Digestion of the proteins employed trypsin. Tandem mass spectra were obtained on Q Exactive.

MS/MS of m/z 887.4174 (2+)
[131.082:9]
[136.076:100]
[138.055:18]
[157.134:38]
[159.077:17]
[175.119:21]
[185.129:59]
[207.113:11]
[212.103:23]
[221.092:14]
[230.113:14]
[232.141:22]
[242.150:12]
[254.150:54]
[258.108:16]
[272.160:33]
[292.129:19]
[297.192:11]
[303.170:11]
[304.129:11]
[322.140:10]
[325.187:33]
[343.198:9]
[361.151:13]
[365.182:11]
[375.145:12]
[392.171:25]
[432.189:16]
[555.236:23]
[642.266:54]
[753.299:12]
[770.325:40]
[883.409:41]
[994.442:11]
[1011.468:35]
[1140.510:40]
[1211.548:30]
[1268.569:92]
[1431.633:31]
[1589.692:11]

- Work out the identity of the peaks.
  175.119 y1 +R, 232.141 y2 +G, 392.171 y3 +C[+57.0215], 555.236 y4 +Y, 642.266 y5 +S, 770.325 y6 +Q, 883.409 y7 +L, 1011.468 y8 +Q, 1140.510 y9 +E, 1211.548 y10 +A, 1268.569 y11 +G, 1431.633 y12 +Y, 1589.692 y14 +SA, 185.129 b2 +LA, 272.160 b3 +S, 343.198 b4 +A, 375.145 y3-NH3, 753.299 y6-NH3, 994.442 y8-NH3, 254.150 b3-H2O, 325.187 b4-H2O, 157.134 a2, 131.082 internal-AS-CO, 159.077 internal-AS, 212.103 internal-ASA-H2O, 221.092 internal-YG, 230.113 internal-ASA, 242.150 internal-QL, 258.108 internal-EQ, 292.129 internal-AYG, 304.129 internal-SAY-H2O, 322.140 internal-SAY, 136.076 Y immonium

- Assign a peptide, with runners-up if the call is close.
  LASAYGAEQLQSYC[+57.0215]GR, probability 99%